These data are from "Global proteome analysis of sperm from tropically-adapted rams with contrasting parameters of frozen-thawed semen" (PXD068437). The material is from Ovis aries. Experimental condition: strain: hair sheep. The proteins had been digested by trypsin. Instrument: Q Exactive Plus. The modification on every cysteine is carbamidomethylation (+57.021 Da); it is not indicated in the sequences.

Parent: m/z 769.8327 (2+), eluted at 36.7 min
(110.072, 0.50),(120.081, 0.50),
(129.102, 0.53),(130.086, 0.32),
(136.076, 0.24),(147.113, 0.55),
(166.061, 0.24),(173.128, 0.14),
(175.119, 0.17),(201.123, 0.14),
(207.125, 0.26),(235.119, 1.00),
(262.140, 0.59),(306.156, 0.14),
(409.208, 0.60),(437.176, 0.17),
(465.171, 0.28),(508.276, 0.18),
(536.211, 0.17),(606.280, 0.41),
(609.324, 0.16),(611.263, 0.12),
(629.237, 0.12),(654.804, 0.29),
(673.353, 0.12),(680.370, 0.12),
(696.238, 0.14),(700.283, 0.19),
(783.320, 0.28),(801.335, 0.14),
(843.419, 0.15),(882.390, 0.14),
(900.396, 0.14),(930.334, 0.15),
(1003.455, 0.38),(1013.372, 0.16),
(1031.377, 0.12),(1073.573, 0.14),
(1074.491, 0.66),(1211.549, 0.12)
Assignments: 147.113 [y1 +K]; 262.140 [y2 +D]; 409.208 [y3 +F]; 508.276 [y4 +V]; 609.324 [y5 +T]; 843.419 [y7 +YA]; 1003.455 [y8 +C]; 1074.491 [y9 +A]; 1211.549 [y10 +H]; 606.280 [y10²⁺]; 654.804 [y11²⁺ +P]; 465.171 [b4]; 536.211 [b5 +A]; 696.238 [b6 +C]; 930.334 [b8 +YA]; 129.102 [y1-H2O]; 130.086 [y1-NH3]; 1013.372 [b9-H2O]; 437.176 [a4]; 173.128 [int(TV-CO)]; 201.123 [int(TV)]; 207.125 [int(PH-CO)]; 235.119 [int(PH)]; 306.156 [int(PHA)]; 700.283 [int(PHACYA)]; 110.072 [immonium H]; 120.081 [immonium F]; 136.076 [immonium Y]
Possible peptides:
  DDPHACYATVFDK	very strong, 99%
Backbone bonds with an ion: 10 of 12
Protein match: Albumin (ALB, A0AC11AW34)
Position in protein: 387-399
Species: Ovis aries
Stretches of unproven order: Y7-A8